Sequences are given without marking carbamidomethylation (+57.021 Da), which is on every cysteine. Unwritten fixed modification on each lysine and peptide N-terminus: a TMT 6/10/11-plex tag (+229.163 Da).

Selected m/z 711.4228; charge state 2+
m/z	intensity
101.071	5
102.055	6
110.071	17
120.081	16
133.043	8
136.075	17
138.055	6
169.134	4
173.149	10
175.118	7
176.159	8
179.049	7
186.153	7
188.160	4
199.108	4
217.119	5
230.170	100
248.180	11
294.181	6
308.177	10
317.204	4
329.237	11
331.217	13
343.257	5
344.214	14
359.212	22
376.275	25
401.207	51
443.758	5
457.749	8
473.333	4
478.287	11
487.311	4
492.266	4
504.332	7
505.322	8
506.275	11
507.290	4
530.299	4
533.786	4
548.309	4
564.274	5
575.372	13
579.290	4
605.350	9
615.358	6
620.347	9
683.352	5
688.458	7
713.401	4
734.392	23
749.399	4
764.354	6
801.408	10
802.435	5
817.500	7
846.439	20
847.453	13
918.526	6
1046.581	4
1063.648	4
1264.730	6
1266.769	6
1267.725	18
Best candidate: EFVEIAQK 0.99
Molecular formula: C60[13C]8H110N12[15N]2O18
Calculated mass: 1420.8332 Da
Share of listed intensity explained: 43%
Bonds covered: 7 of 7
Order taken from the database: none
Peak assignments:
* 230.17 = cleaved tag
* 376.28 = y1
* 734.39 = b4
* 359.21 = b1
* 120.08 = Imm-F
* 575.37 = y3
* 331.22 = a1
* 478.29 = a2
* 506.28 = b2
* 605.35 = b3
* 817.50 = y5
* 688.46 = y4
* 504.33 = y2
* 102.06 = Imm-E
* 918.53 = b6
* 101.07 = Imm-Q
* 487.31 = y2-NH3
* 1046.58 = b7
* 1063.65 = y7

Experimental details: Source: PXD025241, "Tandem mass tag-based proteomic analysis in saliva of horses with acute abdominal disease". In terms of species, the sample is from Equus caballus. Sample details: material: saliva; mixed conditions: acute abdominal disease and healthy horses with pooled internal standard. Protein digestion was performed with trypsin. MS/MS acquired on Q Exactive Plus.